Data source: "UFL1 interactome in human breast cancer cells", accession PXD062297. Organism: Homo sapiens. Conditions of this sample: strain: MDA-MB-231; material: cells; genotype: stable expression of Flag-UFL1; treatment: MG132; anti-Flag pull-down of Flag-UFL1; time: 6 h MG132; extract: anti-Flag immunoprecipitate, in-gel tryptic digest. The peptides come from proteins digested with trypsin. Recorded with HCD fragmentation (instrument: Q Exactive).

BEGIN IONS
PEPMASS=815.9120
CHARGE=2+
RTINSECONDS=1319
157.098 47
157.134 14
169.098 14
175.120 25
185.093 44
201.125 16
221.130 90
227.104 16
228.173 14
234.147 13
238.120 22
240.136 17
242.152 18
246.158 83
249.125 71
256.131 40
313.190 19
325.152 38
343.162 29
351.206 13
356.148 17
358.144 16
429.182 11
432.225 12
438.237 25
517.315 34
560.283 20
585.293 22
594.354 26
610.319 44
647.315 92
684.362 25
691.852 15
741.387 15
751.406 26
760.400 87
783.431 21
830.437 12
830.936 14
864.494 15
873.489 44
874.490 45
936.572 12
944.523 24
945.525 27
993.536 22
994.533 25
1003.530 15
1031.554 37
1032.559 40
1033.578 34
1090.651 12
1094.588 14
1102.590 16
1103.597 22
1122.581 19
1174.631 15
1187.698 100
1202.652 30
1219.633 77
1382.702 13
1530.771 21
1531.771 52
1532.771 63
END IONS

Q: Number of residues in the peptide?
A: Its length is 14 residues.

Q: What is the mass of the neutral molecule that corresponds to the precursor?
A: Computed: 1629.809 Da. Method: (m/z − 1.00728) × 2.

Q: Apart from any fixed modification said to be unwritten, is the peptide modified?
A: No, nothing to report.

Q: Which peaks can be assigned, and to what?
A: 234.147 is y2 | 751.406 is y7 | 864.494 is y8 | 993.536 is y9 | 1122.581 is y10 | 1219.633 is y11 | 610.319 is y11^2+ | 1382.702 is y12 | 691.852 is y12^2+ | 249.125 is b2 | 221.130 is a2 | 356.148 is int. PEE | 994.533 is y9 iso1

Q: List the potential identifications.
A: TFYPEEISSMVLSK
Match probability: 0.99

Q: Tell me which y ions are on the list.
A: y2, y7, y8, y9, y10, y11 and y12.

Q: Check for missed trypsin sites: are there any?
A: Missed sites: 0.

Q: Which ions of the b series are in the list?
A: b2.

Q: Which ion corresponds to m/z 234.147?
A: At m/z 234.147: y2, corresponding to the last 2 residues (SK), charge 1+.